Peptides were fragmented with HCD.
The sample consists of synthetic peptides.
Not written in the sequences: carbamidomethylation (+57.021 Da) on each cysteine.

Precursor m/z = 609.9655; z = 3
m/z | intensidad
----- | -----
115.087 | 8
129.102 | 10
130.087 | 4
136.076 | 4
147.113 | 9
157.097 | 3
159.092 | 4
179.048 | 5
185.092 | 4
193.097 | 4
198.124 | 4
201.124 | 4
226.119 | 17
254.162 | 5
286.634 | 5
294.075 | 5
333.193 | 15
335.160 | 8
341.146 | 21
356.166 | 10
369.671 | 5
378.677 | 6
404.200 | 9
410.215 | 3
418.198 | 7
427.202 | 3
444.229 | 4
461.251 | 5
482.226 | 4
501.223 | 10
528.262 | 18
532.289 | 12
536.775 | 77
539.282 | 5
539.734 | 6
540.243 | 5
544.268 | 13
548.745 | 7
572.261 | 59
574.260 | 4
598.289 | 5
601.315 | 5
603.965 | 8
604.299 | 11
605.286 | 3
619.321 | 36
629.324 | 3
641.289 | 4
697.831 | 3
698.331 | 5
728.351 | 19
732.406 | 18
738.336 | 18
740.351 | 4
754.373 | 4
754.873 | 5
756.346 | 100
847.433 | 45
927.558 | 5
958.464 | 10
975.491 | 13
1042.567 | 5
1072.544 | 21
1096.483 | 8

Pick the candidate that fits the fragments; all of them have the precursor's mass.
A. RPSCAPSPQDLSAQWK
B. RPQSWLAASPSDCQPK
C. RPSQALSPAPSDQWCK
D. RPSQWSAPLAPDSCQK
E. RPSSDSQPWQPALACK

Select A (RPSCAPSPQDLSAQWK). The b and y ions that match come to 21 for A, 2 for B, 3 for C, 2 for D and 2 for E.

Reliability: almost certain
Annotated peaks: 147.11 [y1], 333.19 [y2], 461.25 [y3], 532.29 [y4], 619.32 [y5], 732.41 [y6], 847.43 [y7], 975.49 [y8], 1072.54 [y9], 536.78 [y9++], 254.16 [b2], 501.22 [b4], 572.26 [b5], 286.63 [b5++], 335.16 [b6++], 756.35 [b7], 378.68 [b7++], 427.20 [b8++], 1096.48 [b10], 548.75 [b10++], 605.29 [b11++], 129.10 [y1-H2O], 130.09 [y1-NH3], 444.23 [y3-NH3], 601.32 [y5-H2O], 958.46 [y8-NH3], 528.26 [y9-NH3++], 738.34 [b7-H2O], 369.67 [b7-H2O++], 418.20 [b8-H2O++], 482.23 [b9-H2O++], 544.27 [a5], 728.35 [a7], 603.97 [precursor-H2O+++], 157.10 [PS-CO internal], 185.09 [PS internal], 198.12 [PQ-CO internal], 201.12 [LS internal], 226.12 [PQ internal], 341.15 [PQD internal], 159.09 [imm W], 604.30 [precursor-H2O+++ M+1]